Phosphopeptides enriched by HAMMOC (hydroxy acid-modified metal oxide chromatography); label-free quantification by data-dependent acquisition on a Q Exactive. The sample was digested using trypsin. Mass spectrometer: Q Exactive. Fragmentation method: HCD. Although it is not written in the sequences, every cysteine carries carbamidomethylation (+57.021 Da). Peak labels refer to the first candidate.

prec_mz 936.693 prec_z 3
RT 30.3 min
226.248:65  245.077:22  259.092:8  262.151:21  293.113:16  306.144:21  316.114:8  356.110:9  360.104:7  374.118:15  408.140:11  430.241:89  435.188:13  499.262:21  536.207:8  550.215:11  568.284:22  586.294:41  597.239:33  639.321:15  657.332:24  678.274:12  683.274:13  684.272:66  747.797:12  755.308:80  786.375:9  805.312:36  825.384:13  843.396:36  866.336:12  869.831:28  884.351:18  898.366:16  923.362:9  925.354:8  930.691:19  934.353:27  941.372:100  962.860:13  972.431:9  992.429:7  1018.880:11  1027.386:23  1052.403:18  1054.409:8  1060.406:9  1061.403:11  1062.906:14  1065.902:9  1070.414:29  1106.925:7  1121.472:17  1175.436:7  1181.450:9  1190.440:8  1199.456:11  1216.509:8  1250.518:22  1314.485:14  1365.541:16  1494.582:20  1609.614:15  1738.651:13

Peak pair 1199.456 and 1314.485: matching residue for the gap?
The match is aspartate (D): gap 115.029, residue mass 115.027.

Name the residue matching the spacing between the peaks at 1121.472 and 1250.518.
Subtraction gives 129.046, which matches the residue mass of glutamate (E) (129.043).

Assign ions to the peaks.
245.077 (internal ED); 259.092 (internal EE); 262.151 (y2); 293.113 (internal YE); 306.144 (b3); 316.114 (internal EEG); 356.110 (internal EED-H2O); 360.104 (internal DED); 374.118 (internal EED); 408.140 (internal YED); 430.241 (y4); 435.188 (b4); 499.262 (y5-H3PO4); 550.215 (b5); 586.294 (y6-H3PO4); 597.239 (y5); 657.332 (y7-H3PO4); 678.274 (b6); 683.274 (b12(2+)); 684.272 (y6); 747.797 (b13(2+)); 755.308 (y7); 786.375 (y8-H3PO4); 805.312 (b14(2+)); 843.396 (y9-H3PO4); 866.336 (y8-H2O); 869.831 (b15(2+)); 884.351 (y8); 923.362 (y9-H2O); 925.354 (b16-H2O(2+)); 930.691 (precursor-H2O(3+)); 934.353 (b16(2+)); 941.372 (y9); 962.860 (b17(2+)); 972.431 (y10-H3PO4); 992.429 (b9); 1018.880 (b18-NH3(2+)); 1027.386 (b18(2+)); 1052.403 (y10-H2O); 1062.906 (b19(2+)); 1065.902 (y19(2+)); 1070.414 (y10); 1121.472 (b10); 1181.450 (y11-H2O); 1199.456 (y11); 1216.509 (y12-H3PO4); 1250.518 (b11); 1314.485 (y12); 1365.541 (b12); 1494.582 (b13); 1609.614 (b14); 1738.651 (b15)

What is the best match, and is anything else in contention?
AAYEDQGKEEEDEDEEGEASS[Phospho]PASR
Est. probability: 99%

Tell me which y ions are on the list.
y2, y4, y5, y6, y7, y8, y9, y10, y11, y12 and y19.

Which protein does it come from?
DC1 domain-containing protein (At5g43520, A0A5S9YAU3), residues 185 to 209 (not unique: other genes encoding it, 2).